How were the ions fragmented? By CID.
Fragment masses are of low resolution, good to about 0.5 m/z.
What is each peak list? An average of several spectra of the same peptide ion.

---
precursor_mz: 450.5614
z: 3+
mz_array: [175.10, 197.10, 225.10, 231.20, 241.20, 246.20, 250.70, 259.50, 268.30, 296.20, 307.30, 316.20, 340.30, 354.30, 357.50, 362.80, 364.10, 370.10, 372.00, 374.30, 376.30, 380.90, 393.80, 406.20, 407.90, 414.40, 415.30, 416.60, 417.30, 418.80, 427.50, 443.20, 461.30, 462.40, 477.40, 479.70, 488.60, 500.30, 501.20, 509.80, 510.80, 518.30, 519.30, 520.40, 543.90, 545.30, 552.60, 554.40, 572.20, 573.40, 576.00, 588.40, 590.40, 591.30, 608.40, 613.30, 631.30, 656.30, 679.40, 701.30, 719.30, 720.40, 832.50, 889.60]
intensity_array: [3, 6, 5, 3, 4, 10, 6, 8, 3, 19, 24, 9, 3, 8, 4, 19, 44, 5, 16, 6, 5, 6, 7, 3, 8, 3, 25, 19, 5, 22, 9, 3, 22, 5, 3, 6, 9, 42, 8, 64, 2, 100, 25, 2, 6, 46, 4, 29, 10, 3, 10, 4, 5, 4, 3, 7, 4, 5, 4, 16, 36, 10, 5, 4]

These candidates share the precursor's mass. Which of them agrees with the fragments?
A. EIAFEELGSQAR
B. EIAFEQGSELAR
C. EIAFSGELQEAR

Pick A, EIAFEELGSQAR. Totals of matched b and y ions: 15 for A, 10 for B and 6 for C.

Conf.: very strong
What each peak is:
175.10 → y1
246.20 → y2
374.30 → y3
518.30 → y5
631.30 → y6
316.20 → y6^2
380.90 → y7^2
554.40 → y10^2
590.40 → b5
719.30 → b6
832.50 → b7
416.60 → b7^2
488.60 → b9^2
588.40 → b11^2
500.30 → y5-18
307.30 → y6-18^2
509.80 → y9-18^2
545.30 → y10-18^2
296.20 → b3-18
461.30 → y4 or b4
501.20 → y5-18 iso1
519.30 → y5 iso1
720.40 → b6 iso1